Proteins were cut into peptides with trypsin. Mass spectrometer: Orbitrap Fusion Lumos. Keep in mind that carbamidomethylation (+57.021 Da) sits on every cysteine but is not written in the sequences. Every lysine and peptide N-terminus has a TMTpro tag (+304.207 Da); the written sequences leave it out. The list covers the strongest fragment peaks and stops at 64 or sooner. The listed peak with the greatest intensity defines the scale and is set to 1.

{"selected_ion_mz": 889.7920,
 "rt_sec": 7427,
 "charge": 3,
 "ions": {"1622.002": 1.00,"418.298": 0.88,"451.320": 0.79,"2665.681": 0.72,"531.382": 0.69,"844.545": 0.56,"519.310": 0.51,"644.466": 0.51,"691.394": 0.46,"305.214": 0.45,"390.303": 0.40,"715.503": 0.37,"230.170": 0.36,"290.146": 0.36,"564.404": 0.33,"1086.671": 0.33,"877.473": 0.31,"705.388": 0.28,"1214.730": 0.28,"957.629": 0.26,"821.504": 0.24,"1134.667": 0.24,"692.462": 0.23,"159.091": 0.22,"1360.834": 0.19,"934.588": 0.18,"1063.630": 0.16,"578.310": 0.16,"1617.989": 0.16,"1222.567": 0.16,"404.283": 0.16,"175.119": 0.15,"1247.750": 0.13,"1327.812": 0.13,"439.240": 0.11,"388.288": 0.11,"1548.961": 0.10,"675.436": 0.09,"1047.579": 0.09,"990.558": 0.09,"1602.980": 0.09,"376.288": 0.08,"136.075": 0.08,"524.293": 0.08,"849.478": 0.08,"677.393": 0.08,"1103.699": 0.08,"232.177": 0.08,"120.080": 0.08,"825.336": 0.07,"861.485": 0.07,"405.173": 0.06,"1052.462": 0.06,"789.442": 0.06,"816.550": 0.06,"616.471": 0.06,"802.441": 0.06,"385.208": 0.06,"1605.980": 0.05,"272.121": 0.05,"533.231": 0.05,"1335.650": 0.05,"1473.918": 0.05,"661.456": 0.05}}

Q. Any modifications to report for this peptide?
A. Yes, deamidation on N19.

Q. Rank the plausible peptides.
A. GSELWLGVDALGLNIYEQN[Deamidated]DR (near certain)

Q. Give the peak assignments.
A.
mz,ion
136.08,immonium Y
159.09,immonium W
175.12,y1
290.15,y2
305.21,whole tag
405.17,y3
533.23,y4
578.31,b3
691.39,b4
825.34,y6
849.48,a5
877.47,b5
990.56,b6
1047.58,b7
1052.46,y8
1222.57,y10
1335.65,y11

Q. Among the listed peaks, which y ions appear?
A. y1, y2, y3, y4, y6, y8, y10 and y11.

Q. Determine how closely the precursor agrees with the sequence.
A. With a calculated m/z of 889.7910, the error comes to +1.1 ppm.

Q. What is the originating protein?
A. Moesin (Msn, P26041), residues 213 to 233.